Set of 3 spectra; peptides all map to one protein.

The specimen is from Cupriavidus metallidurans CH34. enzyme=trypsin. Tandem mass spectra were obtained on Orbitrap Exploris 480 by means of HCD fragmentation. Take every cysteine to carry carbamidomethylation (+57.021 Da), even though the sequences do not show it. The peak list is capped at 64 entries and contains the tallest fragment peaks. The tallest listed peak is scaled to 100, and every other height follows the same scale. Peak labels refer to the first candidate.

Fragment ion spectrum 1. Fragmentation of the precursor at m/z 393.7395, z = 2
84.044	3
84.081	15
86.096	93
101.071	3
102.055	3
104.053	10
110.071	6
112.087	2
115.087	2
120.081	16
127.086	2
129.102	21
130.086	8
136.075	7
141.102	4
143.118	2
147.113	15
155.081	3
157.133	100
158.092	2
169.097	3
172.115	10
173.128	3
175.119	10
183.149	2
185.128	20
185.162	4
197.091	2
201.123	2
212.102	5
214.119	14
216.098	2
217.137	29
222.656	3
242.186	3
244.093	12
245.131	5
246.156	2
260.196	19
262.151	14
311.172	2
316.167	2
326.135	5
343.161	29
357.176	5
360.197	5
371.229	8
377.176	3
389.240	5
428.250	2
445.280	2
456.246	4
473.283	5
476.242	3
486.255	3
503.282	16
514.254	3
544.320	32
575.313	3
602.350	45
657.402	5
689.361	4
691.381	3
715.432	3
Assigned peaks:
imm. E-18 84.044
imm. K-17 84.081
imm. L/I 86.096
imm. E 102.055
y(1)-18 129.102
y(1)-17 130.086
y(1) 147.113
a(2) 157.133
b(2) 185.128
VN internal 214.119
NE-28 internal 216.098
y(2)-18 242.186
NE internal 244.093
y(2) 260.196
VNE internal 343.161
NEL internal 357.176
y(3)-18 371.229
y(3) 389.240
IVNE internal 456.246
y(4)-17 486.255
y(4) 503.282
y(5) 602.350
y(6) 715.432
Sequences that fit:
* AIVNELK (confidence 0.99)

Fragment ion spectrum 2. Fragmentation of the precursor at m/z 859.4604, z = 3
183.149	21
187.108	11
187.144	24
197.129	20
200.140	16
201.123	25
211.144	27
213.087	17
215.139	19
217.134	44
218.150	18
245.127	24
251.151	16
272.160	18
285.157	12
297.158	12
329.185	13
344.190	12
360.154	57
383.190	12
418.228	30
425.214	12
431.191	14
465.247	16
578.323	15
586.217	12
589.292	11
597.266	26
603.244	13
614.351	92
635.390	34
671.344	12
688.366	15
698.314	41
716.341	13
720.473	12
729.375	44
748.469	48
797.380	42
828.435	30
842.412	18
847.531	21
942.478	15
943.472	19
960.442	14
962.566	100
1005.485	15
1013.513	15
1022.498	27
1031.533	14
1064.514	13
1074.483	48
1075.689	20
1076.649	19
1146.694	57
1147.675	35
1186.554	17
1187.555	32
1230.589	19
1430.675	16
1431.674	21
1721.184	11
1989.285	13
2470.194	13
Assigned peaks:
y(2)-18 200.140
y(2)-17 201.123
y(2) 218.150
b(3) 272.160
y(3)-18 329.185
PFD internal 360.154
DPVA internal 383.190
y(4) 418.228
APFD internal 431.191
HIVD internal 465.247
y(6) 614.351
b(6) 635.390
a(7) 720.473
y(7) 729.375
b(7) 748.469
y(8) 828.435
b(8) 847.531
y(9) 942.478
b(9) 962.566
b(11) 1146.694
y(11) 1186.554
y(13) 1430.675
y(13) M+1 1431.674
Sequences that fit:
* TGLLLHIVDIAPFDENVDPVAEAK (confidence 0.98)

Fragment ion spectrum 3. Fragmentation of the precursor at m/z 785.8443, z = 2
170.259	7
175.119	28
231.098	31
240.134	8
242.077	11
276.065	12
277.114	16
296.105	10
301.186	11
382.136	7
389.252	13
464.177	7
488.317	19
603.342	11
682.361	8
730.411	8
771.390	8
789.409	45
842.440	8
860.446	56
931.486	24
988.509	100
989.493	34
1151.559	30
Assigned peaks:
y(1) 175.119
b(3)-18 242.077
DC internal 276.065
y(3) 389.252
y(4) 488.317
y(5) 603.342
y(7)-18 771.390
y(7) 789.409
y(8)-18 842.440
y(8) 860.446
y(9) 931.486
y(10) 988.509
y(11) 1151.559
Sequences that fit:
* GSDCYGAAGEDVTLR (confidence 0.99)

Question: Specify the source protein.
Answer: GTPase Obg (obg, Q1LIQ0).

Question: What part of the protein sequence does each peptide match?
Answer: GSDCYGAAGEDVTLR (75-89), TGLLLHIVDIAPFDENVDPVAEAK (238-261), AIVNELK (262-268).

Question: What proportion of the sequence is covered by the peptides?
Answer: Covered: 46 of 365 residues = 13%.